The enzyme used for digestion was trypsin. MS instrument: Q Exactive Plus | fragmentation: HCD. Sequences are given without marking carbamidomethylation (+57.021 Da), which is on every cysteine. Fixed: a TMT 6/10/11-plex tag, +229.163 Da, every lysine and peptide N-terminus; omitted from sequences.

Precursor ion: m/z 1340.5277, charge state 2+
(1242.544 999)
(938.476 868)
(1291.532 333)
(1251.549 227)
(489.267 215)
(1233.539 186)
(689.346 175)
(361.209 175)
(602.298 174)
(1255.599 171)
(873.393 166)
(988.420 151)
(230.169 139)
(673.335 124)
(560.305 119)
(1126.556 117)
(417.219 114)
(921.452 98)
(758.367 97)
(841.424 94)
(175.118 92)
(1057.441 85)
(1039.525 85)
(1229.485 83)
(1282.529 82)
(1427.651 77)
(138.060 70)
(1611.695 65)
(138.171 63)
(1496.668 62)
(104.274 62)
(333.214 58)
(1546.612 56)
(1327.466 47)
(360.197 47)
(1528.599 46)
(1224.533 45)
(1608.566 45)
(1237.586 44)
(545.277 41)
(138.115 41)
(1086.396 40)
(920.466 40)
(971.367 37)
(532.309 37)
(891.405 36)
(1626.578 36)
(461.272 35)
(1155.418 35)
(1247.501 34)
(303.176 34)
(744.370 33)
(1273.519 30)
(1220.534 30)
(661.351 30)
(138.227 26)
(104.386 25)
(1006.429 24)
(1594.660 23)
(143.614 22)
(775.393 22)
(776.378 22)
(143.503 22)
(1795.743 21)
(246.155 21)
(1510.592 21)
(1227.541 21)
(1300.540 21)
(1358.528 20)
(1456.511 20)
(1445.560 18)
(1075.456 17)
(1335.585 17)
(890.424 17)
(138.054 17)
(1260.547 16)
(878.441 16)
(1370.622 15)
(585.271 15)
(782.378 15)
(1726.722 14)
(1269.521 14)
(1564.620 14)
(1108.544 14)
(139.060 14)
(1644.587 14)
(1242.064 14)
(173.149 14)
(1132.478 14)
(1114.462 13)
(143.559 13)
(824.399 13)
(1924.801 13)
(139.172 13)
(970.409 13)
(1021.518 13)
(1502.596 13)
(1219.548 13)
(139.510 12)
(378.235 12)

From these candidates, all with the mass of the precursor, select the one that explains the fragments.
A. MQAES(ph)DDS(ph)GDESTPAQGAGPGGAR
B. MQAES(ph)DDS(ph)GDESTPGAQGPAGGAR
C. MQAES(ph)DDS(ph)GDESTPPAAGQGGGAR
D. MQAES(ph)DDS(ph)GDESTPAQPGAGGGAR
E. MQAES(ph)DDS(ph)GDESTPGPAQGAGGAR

The answer is C, MQAES(ph)DDS(ph)GDESTPPAAGQGGGAR.

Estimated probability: 99%
Ions assigned: 175.118 y1, 246.155 y2, 303.176 y3, 360.197 y4, 417.219 y5, 545.277 y6, 602.298 y7, 673.335 y8, 744.370 y9, 841.424 y10, 938.476 y11, 1039.525 y12, 1126.556 y13, 1255.599 y14, 1370.622 y15, 1427.651 y16, 361.209 b1, 489.267 b2, 560.305 b3, 689.346 b4, 971.367 b6, 1086.396 b7, 585.271 y7-NH3, 824.399 y10-NH3, 921.452 y11-NH3, 1021.518 y12-H2O, 1108.544 y13-H2O, 1237.586 y14-H2O, 1496.668 y17-H3PO4, 1611.695 y18-H3PO4, 1726.722 y19-H3PO4, 758.367 b5-H3PO4, 873.393 b6-H3PO4, 988.420 b7-H3PO4, 1155.418 b8-H3PO4, 1327.466 b10-H3PO4, 1456.511 b11-H3PO4, 1644.587 b13-H3PO4, 333.214 a1, 461.272 a2, 532.309 a3, 661.351 a4, 1291.532 parent-H3PO4++, 230.169 cleaved tag